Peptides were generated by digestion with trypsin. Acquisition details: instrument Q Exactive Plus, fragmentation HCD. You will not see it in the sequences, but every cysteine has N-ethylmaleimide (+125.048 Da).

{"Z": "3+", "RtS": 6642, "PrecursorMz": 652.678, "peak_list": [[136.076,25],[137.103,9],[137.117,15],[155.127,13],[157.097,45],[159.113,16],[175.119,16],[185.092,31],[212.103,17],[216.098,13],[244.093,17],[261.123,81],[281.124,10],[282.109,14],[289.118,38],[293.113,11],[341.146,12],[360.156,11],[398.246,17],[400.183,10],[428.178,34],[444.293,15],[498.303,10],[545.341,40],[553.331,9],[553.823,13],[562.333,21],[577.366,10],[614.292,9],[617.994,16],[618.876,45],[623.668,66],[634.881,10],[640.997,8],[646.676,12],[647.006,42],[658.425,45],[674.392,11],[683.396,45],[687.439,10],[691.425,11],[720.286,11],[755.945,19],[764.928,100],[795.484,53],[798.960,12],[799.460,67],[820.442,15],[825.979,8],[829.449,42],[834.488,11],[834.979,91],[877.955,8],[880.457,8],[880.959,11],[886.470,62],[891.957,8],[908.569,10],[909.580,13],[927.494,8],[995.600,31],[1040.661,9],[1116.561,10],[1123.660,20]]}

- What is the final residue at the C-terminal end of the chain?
  Arginine [R].

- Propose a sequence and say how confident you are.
  1) SPNEYEIQSLHLTGVLR [0.99]

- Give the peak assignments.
  136.076 = immonium Y, 157.097 = a2, 175.119 = y1, 185.092 = b2, 212.103 = internal-PN, 216.098 = internal-QS, 244.093 = internal-NE, 281.124 = b3-H2O, 282.109 = b3-NH3, 293.113 = internal-EY, 341.146 = internal-PNE, 398.246 = y7²⁺, 400.183 = a4, 428.178 = b4, 444.293 = y4, 498.303 = y9²⁺, 545.341 = y5, 553.331 = y10-H2O²⁺, 553.823 = y10-NH3²⁺, 562.333 = y10²⁺, 618.876 = y11²⁺, 623.668 = y16³⁺, 646.676 = prec-H2O³⁺, 647.006 = prec-NH3³⁺, 658.425 = y6, 674.392 = y12-H2O²⁺, 683.396 = y12²⁺, 720.286 = b6, 764.928 = y13²⁺, 795.484 = y7, 820.442 = y14-H2O²⁺, 829.449 = y14²⁺, 877.955 = y15-NH3²⁺, 886.470 = y15²⁺, 908.569 = y8, 995.600 = y9, 1123.660 = y10